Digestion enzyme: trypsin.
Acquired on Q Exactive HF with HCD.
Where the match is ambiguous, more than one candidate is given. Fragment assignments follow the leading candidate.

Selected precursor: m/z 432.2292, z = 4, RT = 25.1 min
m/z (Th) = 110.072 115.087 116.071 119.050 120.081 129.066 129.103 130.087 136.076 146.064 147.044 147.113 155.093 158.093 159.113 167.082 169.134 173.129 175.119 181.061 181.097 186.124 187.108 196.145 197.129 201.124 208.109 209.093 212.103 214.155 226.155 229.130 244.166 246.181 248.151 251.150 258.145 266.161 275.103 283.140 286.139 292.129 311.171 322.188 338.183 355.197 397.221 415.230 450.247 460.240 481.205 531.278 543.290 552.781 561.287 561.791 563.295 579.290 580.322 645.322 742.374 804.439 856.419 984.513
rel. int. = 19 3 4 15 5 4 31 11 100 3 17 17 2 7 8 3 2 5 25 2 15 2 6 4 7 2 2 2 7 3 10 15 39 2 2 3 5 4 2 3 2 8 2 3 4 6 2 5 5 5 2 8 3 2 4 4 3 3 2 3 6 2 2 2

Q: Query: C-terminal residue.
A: Lysine (K)

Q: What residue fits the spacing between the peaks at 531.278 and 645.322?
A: The spacing comes out at 114.044. That corresponds to asparagine (N), residue mass 114.043.

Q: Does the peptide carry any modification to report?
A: No.

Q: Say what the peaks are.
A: 110.072 = imm(H), 129.103 = y1-H2O, 130.087 = y1-NH3, 136.076 = imm(Y), 147.113 = y1, 173.129 = int. LS-CO, 187.108 = y3 2+, 201.124 = int. LS, 212.103 = int. NP, 226.155 = y2-H2O, 244.166 = y2, 251.150 = int. IH, 266.161 = int. HK, 275.103 = b2-NH3, 283.140 = int. PNA, 292.129 = b2, 338.183 = int. SIH, 355.197 = y3-H2O, 460.240 = y4, 531.278 = y5, 552.781 = y10-NH3 2+, 561.287 = y10 2+, 561.791 = y10 2+ iso1, 645.322 = y6, 856.419 = y8

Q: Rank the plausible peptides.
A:
#1 YQLSIHKNPNASEPK	0.99